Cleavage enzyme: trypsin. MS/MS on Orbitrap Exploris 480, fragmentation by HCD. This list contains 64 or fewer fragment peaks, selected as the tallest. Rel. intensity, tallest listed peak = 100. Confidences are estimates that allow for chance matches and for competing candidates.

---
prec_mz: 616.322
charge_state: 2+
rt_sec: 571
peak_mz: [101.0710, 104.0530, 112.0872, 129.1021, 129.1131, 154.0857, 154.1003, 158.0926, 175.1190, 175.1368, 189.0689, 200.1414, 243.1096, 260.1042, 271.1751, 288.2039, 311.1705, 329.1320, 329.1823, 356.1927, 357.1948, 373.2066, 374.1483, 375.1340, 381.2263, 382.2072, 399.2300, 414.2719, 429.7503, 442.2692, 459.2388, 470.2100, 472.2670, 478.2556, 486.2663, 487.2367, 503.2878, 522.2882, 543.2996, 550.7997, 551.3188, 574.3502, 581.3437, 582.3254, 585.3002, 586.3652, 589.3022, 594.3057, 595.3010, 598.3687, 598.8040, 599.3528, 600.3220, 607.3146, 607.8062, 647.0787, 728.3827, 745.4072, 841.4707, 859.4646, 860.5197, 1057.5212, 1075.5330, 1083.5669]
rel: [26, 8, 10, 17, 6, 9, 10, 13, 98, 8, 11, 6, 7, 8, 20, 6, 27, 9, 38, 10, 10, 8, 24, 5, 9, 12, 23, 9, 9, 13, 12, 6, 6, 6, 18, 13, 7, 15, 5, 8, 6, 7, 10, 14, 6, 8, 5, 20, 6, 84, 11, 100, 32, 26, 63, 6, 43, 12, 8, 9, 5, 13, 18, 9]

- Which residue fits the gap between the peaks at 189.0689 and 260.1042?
  The match is alanine (A): gap 71.0353, residue mass 71.0371.

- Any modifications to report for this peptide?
  Nope.

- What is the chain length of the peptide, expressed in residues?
  12 residues.

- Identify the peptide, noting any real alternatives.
  MGANIQGAGTRR (high)

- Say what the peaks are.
  y1: 175.1190
y7: 745.4072
y7++: 373.2066
y8++: 429.7503
y10++: 522.2882
y11++: 550.7997
b2: 189.0689
b3: 260.1042
b4: 374.1483
b5: 487.2367
b11: 1057.5212
y1-NH3: 158.0926
y4-NH3: 472.2670
y5-NH3: 543.2996
y6-NH3: 600.3220
y7-NH3: 728.3827
y8-NH3: 841.4707
y9-NH3++: 478.2556
y11-NH3: 1083.5669
b5-NH3: 470.2100
a5: 459.2388
precursor-H2O++: 607.3146
precursor-NH3++: 607.8062
internal GAN: 243.1096
internal NIQ: 356.1927
immonium Q: 101.0710
immonium M: 104.0530
immonium R-NH3: 112.0872
immonium R: 129.1131